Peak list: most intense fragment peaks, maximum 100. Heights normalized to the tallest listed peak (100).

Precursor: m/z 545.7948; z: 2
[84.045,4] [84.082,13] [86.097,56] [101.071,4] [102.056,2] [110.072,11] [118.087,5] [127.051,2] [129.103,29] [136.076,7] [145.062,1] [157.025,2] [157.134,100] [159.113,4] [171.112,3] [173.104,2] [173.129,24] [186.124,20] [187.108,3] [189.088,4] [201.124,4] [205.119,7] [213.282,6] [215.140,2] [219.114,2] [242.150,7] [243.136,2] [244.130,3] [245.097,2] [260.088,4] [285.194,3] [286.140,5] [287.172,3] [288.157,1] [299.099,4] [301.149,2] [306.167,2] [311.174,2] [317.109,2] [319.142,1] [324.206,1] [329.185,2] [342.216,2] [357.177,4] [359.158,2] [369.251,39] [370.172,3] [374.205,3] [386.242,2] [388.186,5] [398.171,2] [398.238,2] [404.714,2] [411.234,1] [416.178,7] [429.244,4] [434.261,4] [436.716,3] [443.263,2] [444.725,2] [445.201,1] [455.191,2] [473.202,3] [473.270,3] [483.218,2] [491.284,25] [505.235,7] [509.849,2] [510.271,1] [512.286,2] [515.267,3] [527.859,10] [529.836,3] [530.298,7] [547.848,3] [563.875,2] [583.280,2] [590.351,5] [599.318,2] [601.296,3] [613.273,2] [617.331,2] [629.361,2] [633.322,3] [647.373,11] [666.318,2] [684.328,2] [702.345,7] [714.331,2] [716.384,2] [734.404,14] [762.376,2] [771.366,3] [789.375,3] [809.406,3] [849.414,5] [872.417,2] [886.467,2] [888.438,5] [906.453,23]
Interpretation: ALGDSGVGKTSV (firm, 99%)
Modified residues: none | Formula: C45H79N13O18 | Theoretical neutral mass: 1089.5666 Da | Protein match: Ras-related protein Rab-27A (RAB27A, P51159) | Residues: 14-25 | Neutral mass: 1089.575 Da | Order taken from the database: none
What each peak is: imm K-NH3 (84.08), imm L/I (86.10), y1 (118.09), int(SG-H2O) (127.05), int(SG) (145.06), a2 (157.13), int(LG) (171.11), int(GK) (186.12), y2-H2O (187.11), int(TS) (189.09), y2 (205.12), b3 (242.15), int(SGV) (244.13), int(GDS) (260.09), int(VGK) (285.19), int(LGD) (286.14), int(GKT) (287.17), y3-H2O (288.16), int(SGVG) (301.15), y3 (306.17), int(GDSG) (317.11), int(GVGK) (342.22), b4 (357.18), int(DSGV) (359.16), int(GKTS) (374.21), int(VGKT) (386.24), y4 (434.26), y10-H2O++ (444.73), y5-H2O (473.27), b6-H2O (483.22), y5 (491.28), y11++ (510.27), y6 (590.35), y7-H2O (629.36), y7 (647.37), y8-H2O (716.38), y8 (734.40), b10 (886.47), y10-H2O (888.44), y10 (906.45)

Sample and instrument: The material is from Homo sapiens. Tissue or cell lysis in CHAPS buffer, MHC I immunoprecipitation with W6/32 antibody beads, acid elution, C18 stage-tip peptide isolation; nanoLC-MS/MS on Orbitrap (Q Exactive HF / HF-X), positive mode, data-dependent acquisition. Conditions of this sample: extract: MHC class I immunoprecipitated peptides. The peptides went into the measurement without being digested by a protease.